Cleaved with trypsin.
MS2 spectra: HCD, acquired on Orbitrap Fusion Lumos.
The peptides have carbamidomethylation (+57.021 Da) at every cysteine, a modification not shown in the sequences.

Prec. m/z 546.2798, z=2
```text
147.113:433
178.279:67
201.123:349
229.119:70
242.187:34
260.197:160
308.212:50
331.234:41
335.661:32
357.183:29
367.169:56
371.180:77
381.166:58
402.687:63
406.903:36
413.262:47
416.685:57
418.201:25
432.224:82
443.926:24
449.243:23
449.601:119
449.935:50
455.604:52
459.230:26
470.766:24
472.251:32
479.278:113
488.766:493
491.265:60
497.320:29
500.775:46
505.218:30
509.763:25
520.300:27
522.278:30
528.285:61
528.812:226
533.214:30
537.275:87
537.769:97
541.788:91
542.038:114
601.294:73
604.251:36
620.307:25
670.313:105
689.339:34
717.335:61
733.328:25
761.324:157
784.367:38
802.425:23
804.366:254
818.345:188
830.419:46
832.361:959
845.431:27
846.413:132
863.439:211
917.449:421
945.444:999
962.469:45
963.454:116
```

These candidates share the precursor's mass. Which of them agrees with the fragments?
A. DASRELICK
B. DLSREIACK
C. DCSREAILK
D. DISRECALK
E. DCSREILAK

Answer: D
For the b and y ions, the match counts are 3 for A, 10 for B, 6 for C, 16 for D and 6 for E.

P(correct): 99%
Assignments: 147.11 is y1, 201.12 is a2, 229.12 is b2, 242.19 is y2-H2O, 260.20 is y2, 331.23 is y3, 381.17 is b6^2, 416.69 is b7^2, 432.22 is y7^2, 472.25 is b4, 488.77 is y8^2, 491.27 is y4, 533.21 is internal-SREC, 537.28 is parent-H2O^2, 537.77 is parent-NH3^2, 601.29 is b5, 620.31 is y5, 733.33 is a6, 761.32 is b6, 804.37 is a7, 832.36 is b7, 845.43 is y7-H2O, 846.41 is y7-NH3, 863.44 is y7, 917.45 is a8, 945.44 is b8